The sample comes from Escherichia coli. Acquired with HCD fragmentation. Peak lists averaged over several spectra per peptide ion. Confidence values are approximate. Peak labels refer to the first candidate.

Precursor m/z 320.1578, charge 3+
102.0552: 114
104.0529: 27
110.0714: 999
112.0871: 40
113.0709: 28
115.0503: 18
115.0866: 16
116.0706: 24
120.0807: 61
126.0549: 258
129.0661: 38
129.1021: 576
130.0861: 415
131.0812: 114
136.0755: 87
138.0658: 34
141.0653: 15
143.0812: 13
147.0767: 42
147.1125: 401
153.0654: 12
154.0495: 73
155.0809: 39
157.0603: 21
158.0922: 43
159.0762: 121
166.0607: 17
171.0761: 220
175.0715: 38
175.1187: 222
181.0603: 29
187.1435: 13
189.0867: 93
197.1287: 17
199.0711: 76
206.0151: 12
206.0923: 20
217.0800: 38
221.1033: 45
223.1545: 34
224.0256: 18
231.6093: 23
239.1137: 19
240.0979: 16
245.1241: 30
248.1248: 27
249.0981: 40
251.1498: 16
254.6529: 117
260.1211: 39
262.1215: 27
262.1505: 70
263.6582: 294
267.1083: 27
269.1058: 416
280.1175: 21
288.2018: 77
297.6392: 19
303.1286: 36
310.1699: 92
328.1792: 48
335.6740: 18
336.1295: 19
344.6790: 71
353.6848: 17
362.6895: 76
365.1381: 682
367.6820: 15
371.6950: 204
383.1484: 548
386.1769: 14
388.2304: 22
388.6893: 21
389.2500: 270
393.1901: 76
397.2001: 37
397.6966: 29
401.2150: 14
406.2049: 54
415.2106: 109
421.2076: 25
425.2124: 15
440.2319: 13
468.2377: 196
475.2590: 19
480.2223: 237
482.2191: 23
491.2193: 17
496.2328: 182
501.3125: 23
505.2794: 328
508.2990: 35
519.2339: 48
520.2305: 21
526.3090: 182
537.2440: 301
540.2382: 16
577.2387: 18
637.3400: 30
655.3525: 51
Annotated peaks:
175.1187,y1
288.2018,y2
389.2500,y3
526.3090,y4
263.6582,y4++
655.3525,y5
328.1792,y5++
371.6950,y6++
415.2106,y7++
217.0800,b2
158.0922,y1-NH3
508.2990,y4-H2O
254.6529,y4-H2O++
637.3400,y5-H2O
362.6895,y6-H2O++
406.2049,y7-H2O++
199.0711,b2-H2O
102.0552,a1
189.0867,a2
110.0714,H immonium
112.0871,R-NH3 immonium
Candidates, best first:
1. ESSEHTLR 0.99
Mods: none
Chemical formula: C38H63N13O16
Intensity explained: 32%
Bond coverage: 7 of 7
From protein: 1-phosphofructokinase (fruK, P0AEW9)
Protein positions: 269-276